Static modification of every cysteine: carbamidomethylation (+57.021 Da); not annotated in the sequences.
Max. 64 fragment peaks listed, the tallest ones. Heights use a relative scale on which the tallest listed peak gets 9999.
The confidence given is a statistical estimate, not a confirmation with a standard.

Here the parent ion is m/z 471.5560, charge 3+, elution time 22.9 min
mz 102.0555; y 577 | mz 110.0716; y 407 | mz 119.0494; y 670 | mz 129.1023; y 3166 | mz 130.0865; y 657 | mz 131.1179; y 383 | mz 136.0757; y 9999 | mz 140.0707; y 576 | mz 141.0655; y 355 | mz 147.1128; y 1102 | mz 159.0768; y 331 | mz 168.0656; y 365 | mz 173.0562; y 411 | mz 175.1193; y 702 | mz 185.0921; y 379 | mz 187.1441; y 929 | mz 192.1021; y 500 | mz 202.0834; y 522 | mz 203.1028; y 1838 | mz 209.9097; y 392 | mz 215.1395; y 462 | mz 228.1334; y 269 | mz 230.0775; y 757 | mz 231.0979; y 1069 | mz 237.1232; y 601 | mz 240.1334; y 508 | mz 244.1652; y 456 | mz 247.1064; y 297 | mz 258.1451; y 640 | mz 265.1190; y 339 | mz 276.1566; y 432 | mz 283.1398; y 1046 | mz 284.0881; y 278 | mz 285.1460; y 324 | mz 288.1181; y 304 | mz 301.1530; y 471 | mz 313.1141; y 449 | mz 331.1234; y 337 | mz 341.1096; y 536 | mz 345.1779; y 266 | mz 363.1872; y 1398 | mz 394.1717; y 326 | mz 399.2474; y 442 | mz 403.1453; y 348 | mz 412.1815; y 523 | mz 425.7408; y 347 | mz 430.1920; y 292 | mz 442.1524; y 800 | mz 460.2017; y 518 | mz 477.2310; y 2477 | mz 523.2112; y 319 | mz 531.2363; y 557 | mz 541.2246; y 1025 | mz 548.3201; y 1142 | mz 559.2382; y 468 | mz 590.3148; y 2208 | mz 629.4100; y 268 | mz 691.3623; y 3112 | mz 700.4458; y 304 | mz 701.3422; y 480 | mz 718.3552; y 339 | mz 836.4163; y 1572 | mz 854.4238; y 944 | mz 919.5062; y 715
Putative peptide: TEGDGVYTLNSEK
P(correct): 99%
Also possible: none in contention
Modifications: none
Mass error: -0.4 ppm
Peak labels: 136.08 imm Y | 129.10 y1-18 | 691.36 y6 | 477.23 y4 | 590.31 y5 | 203.10 a2 | 836.42 y7-18 | 363.19 y3 | 147.11 y1 | 231.10 b2 | 541.22 b6-18 | 854.42 y7 | 187.14 int. TL-28 | 442.15 b5-18 | 230.08 int. GDG | 130.09 y1-17 | 258.15 y2-18 | 237.12 int. YT-28 | 102.06 imm E | 202.08 int. NS | 460.20 y4-17 | 559.24 b6 | 215.14 int. TL | 313.11 int. NSE-18 | 276.16 y2 | 173.06 int. GD | 403.15 b4 | 265.12 int. YT | 331.12 int. NSE | 288.12 b3 | 247.11 int. YT-18 | 228.13 int. LN | 345.18 y3-18

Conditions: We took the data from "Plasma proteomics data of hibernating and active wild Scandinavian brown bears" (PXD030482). The sample was prepared from Ursus arctos arctos. Conditions of this sample: material: blood plasma (EDTA); extract: 50K MWCO filter permeate. enzyme=trypsin. Run on Q Exactive HF, fragmented with HCD.